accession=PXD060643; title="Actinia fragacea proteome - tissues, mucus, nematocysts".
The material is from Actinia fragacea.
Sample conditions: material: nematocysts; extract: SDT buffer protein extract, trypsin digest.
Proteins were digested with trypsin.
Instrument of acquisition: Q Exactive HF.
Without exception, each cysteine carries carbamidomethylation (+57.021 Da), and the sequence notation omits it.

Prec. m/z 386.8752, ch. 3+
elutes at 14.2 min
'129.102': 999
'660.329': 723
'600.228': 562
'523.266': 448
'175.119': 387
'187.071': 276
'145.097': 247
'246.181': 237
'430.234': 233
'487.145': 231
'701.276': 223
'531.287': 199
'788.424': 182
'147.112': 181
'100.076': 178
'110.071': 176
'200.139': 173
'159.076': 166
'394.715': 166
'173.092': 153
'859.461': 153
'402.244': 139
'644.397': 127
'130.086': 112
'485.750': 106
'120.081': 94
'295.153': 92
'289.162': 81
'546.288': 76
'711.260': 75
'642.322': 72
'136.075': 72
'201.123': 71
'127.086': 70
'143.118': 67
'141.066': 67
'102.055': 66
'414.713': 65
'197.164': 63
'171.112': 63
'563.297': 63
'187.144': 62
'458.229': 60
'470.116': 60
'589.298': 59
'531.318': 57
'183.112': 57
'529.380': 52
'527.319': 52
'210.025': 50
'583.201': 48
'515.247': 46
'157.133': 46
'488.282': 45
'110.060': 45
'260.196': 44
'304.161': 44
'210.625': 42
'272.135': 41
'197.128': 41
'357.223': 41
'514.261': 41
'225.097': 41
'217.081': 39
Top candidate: IGEAKEELNR
How sure: confident
Mods: none; Calculated mass: 1157.6041 Da; Intensity explained: 35%; Cleavages seen: 9 of 9; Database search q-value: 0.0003; Protein: ADP-ribosylation factor (LOC116301791, A0A6P8IJ18); Position in protein: 100-109; Measured neutral mass: 1157.604 Da; Order not fixed by the main ion series: none
Annotated peaks:
y1	175.12
y2	289.16
y3	402.24
y4	531.29
y5	660.33
y6	788.42
y6^2	394.72
y7	859.46
y7^2	430.23
y9^2	523.27
b2	171.11
y2-17	272.14
y4-17	514.26
y5-18	642.32
y8-18^2	485.75
a2	143.12
imm E	102.06